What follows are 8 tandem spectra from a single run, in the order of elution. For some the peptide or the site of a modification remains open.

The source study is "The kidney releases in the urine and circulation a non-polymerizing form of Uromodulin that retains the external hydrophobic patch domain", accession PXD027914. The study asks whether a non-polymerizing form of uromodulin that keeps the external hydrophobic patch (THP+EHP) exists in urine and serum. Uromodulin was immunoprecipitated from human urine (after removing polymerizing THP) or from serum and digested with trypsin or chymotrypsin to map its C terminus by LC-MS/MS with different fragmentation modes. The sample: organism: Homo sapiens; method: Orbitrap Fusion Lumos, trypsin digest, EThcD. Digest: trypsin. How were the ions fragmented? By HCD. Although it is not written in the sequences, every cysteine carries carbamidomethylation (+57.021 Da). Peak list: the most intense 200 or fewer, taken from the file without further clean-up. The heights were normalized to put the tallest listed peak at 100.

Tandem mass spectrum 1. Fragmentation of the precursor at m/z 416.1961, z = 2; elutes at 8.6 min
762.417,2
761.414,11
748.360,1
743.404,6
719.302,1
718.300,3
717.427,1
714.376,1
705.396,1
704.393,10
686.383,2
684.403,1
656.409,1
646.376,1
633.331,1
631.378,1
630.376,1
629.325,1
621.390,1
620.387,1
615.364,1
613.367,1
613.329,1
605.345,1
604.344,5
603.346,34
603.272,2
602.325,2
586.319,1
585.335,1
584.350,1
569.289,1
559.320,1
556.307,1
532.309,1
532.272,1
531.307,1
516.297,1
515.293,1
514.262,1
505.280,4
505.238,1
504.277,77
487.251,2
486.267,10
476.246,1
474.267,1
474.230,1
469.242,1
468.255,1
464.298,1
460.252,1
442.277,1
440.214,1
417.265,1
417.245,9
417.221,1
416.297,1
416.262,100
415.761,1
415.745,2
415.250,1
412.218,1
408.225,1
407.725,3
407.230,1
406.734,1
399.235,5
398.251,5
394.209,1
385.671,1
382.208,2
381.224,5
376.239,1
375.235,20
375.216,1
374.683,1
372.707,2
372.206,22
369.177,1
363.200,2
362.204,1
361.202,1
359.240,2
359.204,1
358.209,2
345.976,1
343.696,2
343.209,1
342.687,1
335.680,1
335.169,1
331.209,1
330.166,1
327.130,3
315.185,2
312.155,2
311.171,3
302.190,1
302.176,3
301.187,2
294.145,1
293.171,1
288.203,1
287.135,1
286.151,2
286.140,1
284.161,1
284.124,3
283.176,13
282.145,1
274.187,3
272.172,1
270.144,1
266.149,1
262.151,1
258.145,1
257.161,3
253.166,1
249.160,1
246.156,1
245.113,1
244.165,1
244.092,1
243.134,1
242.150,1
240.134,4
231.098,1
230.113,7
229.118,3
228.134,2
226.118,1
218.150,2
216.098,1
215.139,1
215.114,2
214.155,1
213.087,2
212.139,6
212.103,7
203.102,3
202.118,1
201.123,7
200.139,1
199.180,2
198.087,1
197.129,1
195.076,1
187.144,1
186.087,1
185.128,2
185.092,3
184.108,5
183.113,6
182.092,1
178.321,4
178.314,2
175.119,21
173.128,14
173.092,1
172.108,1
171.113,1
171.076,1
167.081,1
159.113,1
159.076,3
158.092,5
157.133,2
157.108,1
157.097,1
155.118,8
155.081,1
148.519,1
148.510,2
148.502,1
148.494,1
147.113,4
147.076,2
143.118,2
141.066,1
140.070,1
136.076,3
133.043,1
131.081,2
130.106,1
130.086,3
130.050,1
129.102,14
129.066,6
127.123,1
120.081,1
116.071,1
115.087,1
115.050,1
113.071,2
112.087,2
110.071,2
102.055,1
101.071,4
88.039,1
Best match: unidentified

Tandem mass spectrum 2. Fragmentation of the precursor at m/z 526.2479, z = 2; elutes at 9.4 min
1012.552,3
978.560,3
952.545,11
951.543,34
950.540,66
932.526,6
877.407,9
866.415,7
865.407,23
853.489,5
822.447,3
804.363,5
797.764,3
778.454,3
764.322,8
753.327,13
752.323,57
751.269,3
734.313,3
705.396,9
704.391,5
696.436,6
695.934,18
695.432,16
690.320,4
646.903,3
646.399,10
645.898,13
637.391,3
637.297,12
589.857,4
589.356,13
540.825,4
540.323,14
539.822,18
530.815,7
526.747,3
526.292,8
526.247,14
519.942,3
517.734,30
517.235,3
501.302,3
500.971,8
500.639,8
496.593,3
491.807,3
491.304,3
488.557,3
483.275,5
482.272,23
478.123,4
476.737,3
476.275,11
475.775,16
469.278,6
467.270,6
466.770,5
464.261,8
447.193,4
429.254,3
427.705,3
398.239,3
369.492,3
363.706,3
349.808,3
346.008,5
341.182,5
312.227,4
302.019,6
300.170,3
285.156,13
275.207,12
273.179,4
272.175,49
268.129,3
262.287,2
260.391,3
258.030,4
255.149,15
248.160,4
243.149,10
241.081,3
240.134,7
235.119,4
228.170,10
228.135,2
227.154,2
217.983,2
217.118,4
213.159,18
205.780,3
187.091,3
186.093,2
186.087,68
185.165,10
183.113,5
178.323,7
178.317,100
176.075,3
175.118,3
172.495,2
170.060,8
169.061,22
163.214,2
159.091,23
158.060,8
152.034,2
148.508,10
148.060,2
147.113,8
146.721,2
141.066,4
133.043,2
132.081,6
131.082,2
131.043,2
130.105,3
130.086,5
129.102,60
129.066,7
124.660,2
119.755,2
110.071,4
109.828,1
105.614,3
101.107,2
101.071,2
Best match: WIDCSDKK (70%)
Fragment matches: 101.107 = Imm-K, 129.102 = y1-H2O, 130.086 = y1-NH3, 130.105 = y1-H2O iso1, 133.043 = Imm-C(cam), 147.113 = y1, 159.091 = Imm-W, 272.175 = a2, 273.179 = a2 iso1, 275.207 = y2, 300.170 = b2, 478.123 = DCSD internal, 517.734 = prec-NH3++, 526.247 = prec++, 526.747 = prec++ iso1, 637.297 = y5, 734.313 = y6-H2O, 752.323 = y6, 753.327 = y6 iso1, 865.407 = y7, 866.415 = y7 iso1
Probable second peptide in the scan: GQVLVKPGSVKPHTK/3 at m/z 525.65, with 186.087 = b2, 248.160 = y2, 285.156 = b3, 398.239 = b4, 482.272 = y4, 853.489 = y8, 950.540 = y9

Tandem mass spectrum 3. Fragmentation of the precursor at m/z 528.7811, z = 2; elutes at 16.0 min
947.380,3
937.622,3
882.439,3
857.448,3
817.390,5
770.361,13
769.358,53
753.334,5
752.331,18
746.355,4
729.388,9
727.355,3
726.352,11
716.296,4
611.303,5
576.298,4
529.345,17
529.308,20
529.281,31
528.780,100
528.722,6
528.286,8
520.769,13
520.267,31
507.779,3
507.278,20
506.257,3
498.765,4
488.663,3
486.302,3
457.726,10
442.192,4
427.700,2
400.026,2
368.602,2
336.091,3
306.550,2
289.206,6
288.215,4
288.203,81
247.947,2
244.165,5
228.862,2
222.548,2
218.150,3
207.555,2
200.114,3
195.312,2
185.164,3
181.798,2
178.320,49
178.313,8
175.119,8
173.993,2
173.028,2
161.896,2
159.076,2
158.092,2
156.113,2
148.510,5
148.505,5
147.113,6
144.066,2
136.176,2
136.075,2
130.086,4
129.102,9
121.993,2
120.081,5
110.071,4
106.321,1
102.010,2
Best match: no reliable match

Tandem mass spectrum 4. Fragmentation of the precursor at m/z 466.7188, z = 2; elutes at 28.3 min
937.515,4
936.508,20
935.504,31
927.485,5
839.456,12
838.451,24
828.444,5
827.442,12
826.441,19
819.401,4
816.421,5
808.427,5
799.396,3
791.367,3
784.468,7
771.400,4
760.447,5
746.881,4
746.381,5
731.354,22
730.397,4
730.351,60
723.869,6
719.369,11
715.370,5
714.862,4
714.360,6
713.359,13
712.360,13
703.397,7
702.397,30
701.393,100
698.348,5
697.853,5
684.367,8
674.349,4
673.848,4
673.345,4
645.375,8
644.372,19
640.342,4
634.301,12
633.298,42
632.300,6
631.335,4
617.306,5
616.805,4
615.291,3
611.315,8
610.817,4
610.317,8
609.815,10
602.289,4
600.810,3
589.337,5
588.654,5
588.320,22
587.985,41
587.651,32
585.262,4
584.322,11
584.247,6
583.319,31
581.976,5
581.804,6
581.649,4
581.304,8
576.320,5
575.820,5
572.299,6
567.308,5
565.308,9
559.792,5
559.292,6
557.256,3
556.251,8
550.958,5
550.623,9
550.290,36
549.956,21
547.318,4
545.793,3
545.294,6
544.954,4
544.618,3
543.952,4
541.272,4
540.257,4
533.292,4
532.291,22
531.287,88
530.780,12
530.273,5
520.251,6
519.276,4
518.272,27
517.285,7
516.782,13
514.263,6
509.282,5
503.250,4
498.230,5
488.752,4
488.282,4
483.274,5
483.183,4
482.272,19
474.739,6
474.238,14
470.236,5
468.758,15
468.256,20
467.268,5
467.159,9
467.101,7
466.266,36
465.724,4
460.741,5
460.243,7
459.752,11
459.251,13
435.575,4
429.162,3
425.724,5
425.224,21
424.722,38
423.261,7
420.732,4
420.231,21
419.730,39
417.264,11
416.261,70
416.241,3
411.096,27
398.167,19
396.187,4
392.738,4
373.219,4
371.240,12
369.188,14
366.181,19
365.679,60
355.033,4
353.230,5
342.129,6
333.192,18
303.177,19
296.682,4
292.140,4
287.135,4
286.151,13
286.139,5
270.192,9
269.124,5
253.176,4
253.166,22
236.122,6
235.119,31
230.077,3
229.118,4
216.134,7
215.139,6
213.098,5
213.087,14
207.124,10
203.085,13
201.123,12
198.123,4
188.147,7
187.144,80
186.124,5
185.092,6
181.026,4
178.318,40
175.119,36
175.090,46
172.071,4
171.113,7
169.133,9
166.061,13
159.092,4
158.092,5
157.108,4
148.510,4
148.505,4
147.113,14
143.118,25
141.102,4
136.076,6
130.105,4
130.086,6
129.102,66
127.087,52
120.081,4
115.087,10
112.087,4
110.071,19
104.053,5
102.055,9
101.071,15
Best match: AMPDGQWK (70%)
Fragment matches: 101.071 = Imm-Q, 104.053 = Imm-M, 129.102 = y1-H2O, 130.086 = y1-NH3, 130.105 = y1-H2O iso1, 147.113 = y1, 159.092 = Imm-W, 175.090 = a2, 203.085 = b2, 333.192 = y2, 365.679 = y6++, 366.181 = y6++ iso1, 518.272 = y4, 519.276 = y4 iso1, 615.291 = y5-H2O, 633.298 = y5, 634.301 = y5 iso1, 730.351 = y6, 731.354 = y6 iso1

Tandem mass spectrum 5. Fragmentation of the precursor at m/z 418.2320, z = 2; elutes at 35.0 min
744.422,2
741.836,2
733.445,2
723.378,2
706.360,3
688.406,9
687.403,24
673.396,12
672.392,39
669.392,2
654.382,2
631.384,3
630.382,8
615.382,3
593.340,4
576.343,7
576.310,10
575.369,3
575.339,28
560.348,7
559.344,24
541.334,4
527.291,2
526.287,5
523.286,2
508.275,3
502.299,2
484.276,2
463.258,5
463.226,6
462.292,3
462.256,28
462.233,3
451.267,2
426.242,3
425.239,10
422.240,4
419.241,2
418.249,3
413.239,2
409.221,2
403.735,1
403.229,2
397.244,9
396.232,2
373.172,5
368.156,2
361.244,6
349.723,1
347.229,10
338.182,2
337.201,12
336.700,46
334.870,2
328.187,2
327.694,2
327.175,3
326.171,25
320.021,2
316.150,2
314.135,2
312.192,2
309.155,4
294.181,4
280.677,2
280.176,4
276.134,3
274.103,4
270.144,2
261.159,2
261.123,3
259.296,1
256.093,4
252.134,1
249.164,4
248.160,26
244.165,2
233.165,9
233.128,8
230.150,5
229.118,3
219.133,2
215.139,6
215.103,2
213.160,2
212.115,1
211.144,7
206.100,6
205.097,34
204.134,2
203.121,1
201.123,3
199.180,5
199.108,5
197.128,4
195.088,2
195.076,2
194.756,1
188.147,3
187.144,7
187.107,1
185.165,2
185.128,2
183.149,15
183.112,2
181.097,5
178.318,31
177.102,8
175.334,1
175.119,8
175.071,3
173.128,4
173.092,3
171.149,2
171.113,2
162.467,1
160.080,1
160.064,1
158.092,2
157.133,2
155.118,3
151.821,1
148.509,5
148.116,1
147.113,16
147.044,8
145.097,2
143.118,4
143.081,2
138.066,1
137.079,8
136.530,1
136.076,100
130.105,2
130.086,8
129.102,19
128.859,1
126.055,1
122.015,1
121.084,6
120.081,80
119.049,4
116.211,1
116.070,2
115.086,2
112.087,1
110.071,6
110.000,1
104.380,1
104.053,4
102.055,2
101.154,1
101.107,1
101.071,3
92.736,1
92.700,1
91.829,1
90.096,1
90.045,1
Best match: not identified

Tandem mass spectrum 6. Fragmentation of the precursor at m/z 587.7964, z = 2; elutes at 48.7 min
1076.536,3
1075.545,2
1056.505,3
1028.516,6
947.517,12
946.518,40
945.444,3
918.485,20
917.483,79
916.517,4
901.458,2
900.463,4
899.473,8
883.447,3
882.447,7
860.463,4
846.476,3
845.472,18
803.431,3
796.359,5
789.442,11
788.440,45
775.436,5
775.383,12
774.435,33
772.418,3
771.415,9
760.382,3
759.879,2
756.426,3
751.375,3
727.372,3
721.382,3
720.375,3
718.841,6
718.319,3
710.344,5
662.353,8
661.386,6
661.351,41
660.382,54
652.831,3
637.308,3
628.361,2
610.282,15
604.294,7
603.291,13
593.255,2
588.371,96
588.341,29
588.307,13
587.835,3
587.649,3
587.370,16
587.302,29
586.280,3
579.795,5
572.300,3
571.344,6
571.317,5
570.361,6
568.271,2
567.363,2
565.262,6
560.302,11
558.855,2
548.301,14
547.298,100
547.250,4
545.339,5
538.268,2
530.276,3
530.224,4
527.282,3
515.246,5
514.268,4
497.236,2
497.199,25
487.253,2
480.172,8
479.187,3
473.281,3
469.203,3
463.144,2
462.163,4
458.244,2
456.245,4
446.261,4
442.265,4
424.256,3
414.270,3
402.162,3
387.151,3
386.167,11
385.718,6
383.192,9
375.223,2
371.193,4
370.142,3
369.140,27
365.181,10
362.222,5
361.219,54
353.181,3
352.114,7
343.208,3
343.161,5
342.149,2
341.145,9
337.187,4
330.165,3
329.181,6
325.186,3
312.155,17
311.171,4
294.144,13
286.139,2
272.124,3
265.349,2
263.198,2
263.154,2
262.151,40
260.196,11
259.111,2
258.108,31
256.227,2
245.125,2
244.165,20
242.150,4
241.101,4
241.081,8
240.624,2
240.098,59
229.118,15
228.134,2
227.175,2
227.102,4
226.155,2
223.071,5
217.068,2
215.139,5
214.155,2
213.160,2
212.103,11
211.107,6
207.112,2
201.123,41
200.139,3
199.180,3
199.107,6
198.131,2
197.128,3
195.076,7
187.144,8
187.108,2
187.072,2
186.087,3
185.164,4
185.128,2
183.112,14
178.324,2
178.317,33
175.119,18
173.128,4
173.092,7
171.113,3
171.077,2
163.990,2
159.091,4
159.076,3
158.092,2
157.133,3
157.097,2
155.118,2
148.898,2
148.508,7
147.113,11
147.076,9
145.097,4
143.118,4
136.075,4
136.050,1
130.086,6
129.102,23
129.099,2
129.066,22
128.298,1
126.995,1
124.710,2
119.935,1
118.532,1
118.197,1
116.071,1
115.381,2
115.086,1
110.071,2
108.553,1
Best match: EQEQLWVSR (99%)
Fragment matches: 158.092 = y1-NH3, 159.091 = Imm-W, 175.119 = y1, 187.108 = VS internal, 214.155 = QL-CO internal, 240.098 = b2-H2O, 241.081 = b2-NH3, 241.101 = b2-H2O iso1, 242.150 = QL internal, 245.125 = y2-NH3, 258.108 = b2, 259.111 = b2 iso1, 262.151 = y2, 263.154 = y2 iso1, 343.208 = y3-H2O, 353.181 = EQL-H2O internal, 361.219 = y3, 362.222 = y3 iso1, 369.140 = b3-H2O, 370.142 = b3-H2O iso1, 371.193 = EQL internal, 385.718 = y6-H2O++, 386.167 = QEQ internal, 387.151 = b3, 497.199 = b4-H2O, 514.268 = y8-H2O++, 530.276 = y4-NH3, 547.298 = y4, 548.301 = y4 iso1, 610.282 = b5-H2O, 660.382 = y5, 661.386 = y5 iso1, 771.415 = y6-NH3, 772.418 = y6-NH3 iso1, 788.440 = y6, 789.442 = y6 iso1, 796.359 = b6-H2O, 899.473 = y7-H2O, 900.463 = y7-NH3, 917.483 = y7, 918.485 = y7 iso1, 1028.516 = y8-NH3

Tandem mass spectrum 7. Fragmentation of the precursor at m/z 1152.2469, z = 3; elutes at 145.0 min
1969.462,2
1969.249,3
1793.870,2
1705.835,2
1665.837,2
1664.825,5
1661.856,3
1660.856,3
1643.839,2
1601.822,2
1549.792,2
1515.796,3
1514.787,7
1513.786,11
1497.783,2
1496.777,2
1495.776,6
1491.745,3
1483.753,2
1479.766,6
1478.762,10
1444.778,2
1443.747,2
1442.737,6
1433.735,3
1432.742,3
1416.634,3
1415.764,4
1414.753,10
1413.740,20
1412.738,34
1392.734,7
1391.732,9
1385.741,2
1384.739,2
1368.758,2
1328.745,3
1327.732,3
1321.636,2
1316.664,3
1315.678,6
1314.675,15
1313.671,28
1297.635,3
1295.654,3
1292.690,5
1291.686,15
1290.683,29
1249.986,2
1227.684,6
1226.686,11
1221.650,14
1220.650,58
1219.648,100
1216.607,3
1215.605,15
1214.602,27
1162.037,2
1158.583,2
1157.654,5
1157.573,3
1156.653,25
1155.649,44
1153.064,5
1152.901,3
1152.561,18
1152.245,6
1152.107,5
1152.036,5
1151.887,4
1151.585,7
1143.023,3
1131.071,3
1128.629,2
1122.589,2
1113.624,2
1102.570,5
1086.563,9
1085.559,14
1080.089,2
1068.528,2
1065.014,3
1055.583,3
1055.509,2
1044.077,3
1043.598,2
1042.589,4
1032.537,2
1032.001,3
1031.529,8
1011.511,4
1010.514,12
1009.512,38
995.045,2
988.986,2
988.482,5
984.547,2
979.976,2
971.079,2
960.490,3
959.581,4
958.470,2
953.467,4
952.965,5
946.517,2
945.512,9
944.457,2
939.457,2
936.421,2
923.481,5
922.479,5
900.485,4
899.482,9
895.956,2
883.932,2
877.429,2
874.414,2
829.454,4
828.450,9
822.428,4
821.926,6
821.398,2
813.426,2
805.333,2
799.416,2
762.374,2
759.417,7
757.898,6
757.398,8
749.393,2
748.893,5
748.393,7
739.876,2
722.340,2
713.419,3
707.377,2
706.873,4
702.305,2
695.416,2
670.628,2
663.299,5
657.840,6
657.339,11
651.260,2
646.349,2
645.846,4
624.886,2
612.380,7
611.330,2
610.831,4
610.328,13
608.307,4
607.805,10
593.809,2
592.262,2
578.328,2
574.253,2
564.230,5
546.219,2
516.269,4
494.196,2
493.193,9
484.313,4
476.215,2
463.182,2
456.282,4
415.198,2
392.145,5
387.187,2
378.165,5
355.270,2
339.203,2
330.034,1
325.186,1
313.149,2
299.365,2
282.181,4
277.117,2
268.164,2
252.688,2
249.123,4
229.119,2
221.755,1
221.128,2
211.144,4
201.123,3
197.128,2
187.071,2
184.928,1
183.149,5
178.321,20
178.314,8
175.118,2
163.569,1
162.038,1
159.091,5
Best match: KLIEQTDAWEVVTFEDASTAPISYM(ox)RPVAAV with an M+1 precursor (90%)
Fragment matches: 159.091 = Imm-W, 183.149 = PI-CO internal, 187.071 = DA internal, 197.128 = PV internal, 201.123 = VT internal, 211.144 = PI internal, 221.128 = TF-CO internal, 229.119 = EV internal, 249.123 = TF internal, 268.164 = PVA internal, 277.117 = FE internal, 282.181 = API internal, 339.203 = PVAA internal, 355.270 = b3, 378.165 = TFE internal, 392.145 = FED internal, 415.198 = WEV internal, 456.282 = y5, 463.182 = FEDA internal, 484.313 = b4, 493.193 = TFED internal, 494.196 = TFED internal iso1, 578.328 = y11-CH4SO++, 607.805 = b10++, 608.307 = b10++ iso1, 610.328 = y11++, 610.831 = y11++ iso1, 611.330 = y11++ iso2, 645.846 = y12++, 646.349 = y12++ iso1, 657.339 = b11++, 657.840 = b11++ iso1, 695.416 = y7-CH4SO, 706.873 = b12++, 707.377 = b12++ iso1, 713.419 = b6, 748.393 = b13-H2O++, 748.893 = b13-H2O++ iso1, 749.393 = b13-H2O++ iso2, 757.398 = b13++, 757.898 = b13++ iso1, 759.417 = y7, 821.926 = b14-H2O++, 822.428 = b14-H2O++ iso1, 828.450 = b7, 829.454 = b7 iso1, 899.482 = b8, 900.485 = b8 iso1, 922.479 = y8, 923.481 = y8 iso1, 944.457 = b16-NH3++, 945.512 = y9-CH4SO, 946.517 = y9-CH4SO iso1, 952.965 = b16++, 953.467 = b16++ iso1, 979.976 = b17-NH3++, 988.482 = b17++, 988.986 = b17++ iso1, 1009.512 = y9, 1010.514 = y9 iso1, 1011.511 = y9 iso2, 1032.001 = b18++, 1068.528 = b9-NH3, 1085.559 = b9, 1086.563 = b9 iso1, 1122.589 = y10, 1155.649 = y11-CH4SO, 1156.653 = y11-CH4SO iso1, 1157.573 = b21-H2O++, 1157.654 = y11-CH4SO iso2, 1214.602 = b10, 1215.605 = b10 iso1, 1216.607 = b10 iso2, 1219.648 = y11, 1220.650 = y11 iso1, 1221.650 = y11 iso2, 1226.686 = y12-CH4SO, 1227.684 = y12-CH4SO iso1, 1290.683 = y12, 1291.686 = y12 iso1, 1292.690 = y12 iso2, 1295.654 = b11-H2O, 1313.671 = b11, 1314.675 = b11 iso1, 1315.678 = b11 iso2, 1327.732 = y13-CH4SO, 1328.745 = y13-CH4SO iso1, 1384.739 = a12, 1385.741 = a12 iso1, 1391.732 = y13, 1392.734 = y13 iso1, 1412.738 = b12, 1413.740 = b12 iso1, 1414.753 = b12 iso2, 1415.764 = b12 iso3, 1478.762 = y14, 1479.766 = y14 iso1, 1495.776 = b13-H2O, 1496.777 = b13-H2O iso1, 1497.783 = b13-H2O iso2, 1513.786 = b13, 1514.787 = b13 iso1, 1515.796 = b13 iso2, 1549.792 = y15, 1643.839 = b14-NH3, 1660.856 = b14, 1661.856 = b14 iso1, 1664.825 = y16, 1665.837 = y16 iso1, 1793.870 = y17

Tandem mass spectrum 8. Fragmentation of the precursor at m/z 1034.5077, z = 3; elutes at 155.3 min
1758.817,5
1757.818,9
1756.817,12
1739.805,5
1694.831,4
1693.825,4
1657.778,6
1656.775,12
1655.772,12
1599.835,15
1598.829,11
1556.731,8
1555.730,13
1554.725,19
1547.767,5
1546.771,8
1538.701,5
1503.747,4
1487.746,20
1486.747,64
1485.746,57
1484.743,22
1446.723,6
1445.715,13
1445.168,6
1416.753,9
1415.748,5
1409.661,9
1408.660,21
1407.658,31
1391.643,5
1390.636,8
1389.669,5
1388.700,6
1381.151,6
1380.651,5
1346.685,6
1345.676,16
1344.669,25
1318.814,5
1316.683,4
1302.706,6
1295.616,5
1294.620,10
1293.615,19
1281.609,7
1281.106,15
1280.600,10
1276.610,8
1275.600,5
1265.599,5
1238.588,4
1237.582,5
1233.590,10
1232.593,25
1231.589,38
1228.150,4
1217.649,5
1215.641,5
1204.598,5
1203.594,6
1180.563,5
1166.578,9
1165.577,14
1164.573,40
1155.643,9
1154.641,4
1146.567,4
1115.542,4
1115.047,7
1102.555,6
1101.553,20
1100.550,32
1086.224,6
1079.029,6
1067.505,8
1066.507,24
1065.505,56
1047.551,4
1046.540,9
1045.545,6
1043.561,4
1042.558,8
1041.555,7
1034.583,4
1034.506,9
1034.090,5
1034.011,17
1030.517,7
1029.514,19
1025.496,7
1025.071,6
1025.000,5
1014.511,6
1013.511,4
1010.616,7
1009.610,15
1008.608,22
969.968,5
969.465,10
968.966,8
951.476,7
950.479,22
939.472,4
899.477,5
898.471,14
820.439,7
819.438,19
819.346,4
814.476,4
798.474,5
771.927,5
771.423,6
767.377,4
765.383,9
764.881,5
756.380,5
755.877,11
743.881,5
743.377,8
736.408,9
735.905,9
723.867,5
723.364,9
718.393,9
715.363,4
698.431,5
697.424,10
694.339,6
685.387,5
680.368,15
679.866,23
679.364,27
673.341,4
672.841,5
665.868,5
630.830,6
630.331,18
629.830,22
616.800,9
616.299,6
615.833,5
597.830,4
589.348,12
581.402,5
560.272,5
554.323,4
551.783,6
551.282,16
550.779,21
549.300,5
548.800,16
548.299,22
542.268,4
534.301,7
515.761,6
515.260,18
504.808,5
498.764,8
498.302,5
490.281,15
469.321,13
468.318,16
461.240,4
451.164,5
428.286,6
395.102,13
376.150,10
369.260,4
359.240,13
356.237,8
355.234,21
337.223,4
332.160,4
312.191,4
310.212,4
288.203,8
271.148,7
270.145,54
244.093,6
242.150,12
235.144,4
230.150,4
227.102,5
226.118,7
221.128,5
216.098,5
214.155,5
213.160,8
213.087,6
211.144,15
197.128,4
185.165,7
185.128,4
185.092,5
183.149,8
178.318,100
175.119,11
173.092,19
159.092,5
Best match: unassigned